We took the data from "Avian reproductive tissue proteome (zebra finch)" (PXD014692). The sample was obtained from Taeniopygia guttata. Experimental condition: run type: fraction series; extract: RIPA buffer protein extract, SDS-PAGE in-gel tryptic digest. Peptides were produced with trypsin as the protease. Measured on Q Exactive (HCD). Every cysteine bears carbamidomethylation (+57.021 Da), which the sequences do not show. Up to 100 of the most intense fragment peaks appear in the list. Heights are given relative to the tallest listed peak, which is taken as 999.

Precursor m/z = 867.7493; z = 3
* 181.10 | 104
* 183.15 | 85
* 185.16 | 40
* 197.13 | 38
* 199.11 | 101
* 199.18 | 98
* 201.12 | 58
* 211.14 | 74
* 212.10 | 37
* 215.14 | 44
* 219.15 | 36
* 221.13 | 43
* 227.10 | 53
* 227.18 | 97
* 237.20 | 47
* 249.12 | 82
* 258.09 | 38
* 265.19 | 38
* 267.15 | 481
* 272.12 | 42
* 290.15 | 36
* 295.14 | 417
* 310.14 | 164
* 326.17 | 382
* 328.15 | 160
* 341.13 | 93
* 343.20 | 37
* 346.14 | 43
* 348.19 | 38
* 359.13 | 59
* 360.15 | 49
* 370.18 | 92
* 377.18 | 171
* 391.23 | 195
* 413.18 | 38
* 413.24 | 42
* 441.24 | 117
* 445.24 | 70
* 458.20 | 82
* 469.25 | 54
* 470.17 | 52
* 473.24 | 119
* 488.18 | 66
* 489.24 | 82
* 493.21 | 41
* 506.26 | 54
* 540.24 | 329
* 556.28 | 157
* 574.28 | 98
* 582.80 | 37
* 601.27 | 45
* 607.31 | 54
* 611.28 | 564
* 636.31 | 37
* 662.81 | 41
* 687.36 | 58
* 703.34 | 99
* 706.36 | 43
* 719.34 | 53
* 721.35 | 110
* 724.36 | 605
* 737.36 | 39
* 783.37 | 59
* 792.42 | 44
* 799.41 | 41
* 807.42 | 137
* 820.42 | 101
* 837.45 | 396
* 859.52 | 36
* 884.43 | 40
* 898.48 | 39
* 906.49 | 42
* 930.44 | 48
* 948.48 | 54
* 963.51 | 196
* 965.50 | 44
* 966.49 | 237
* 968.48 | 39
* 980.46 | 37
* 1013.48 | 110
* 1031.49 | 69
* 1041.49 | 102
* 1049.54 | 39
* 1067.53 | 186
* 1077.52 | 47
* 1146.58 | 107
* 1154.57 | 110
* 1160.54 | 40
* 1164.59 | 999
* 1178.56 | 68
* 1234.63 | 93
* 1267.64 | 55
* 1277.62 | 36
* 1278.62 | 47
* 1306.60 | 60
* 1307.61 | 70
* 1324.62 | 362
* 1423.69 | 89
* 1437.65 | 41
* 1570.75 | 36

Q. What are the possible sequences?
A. FFYPLDFTFVCPTEIIAYSDR (near certain, 99%)

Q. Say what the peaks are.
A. int(PT-18) (181.10); int(PL-28) (183.15); int(PT) (199.11); int(II-28) (199.18); int(PL) (211.14); int(FT-28) (221.13); int(II) (227.18); int(FT) (249.12); int(CP) (258.09); a2 (267.15); y2 (290.15); b2 (295.14); int(PTE-18) (310.14); int(PLD) (326.17); int(PTE) (328.15); int(TFV) (348.19); y3-17 (360.15); y3 (377.18); int(PTEI) (441.24); b3 (458.20); int(PLDF) (473.24); int(CPTE) (488.18); int(YPLD) (489.24); y4 (540.24); y10-17^2 (574.28); y10^2 (582.80); y5 (611.28); y11^2 (662.81); y12-18^2 (703.34); int(PLDFTF) (721.35); y6 (724.36); b6 (783.37); y7-17 (820.42); y7 (837.45); b7 (930.44); y8-18 (948.48); y8 (966.49); b8-18 (1013.48); b8 (1031.49); y9 (1067.53); y10-18 (1146.58); b9-18 (1160.54); y10 (1164.59); b9 (1178.56); b10 (1277.62); b10 isotope (1278.62); y11-18 (1306.60); y11-18 isotope (1307.61); y11 (1324.62); y12 (1423.69); b11 (1437.65); y13 (1570.75)

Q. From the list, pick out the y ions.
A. y2, y3, y4, y5, y6, y7, y8, y9, y10, y11, y12 and y13.

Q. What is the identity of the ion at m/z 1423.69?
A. m/z 1423.69 is assigned as y12, that is, the last 12 residues (VCPTEIIAYSDR), charge 1+.

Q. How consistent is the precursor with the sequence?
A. A theoretical m/z of 867.7505 puts the error at -1.4 ppm.

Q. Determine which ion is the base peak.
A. m/z 1164.59 is y10: the last 10 residues (PTEIIAYSDR), charge 1+.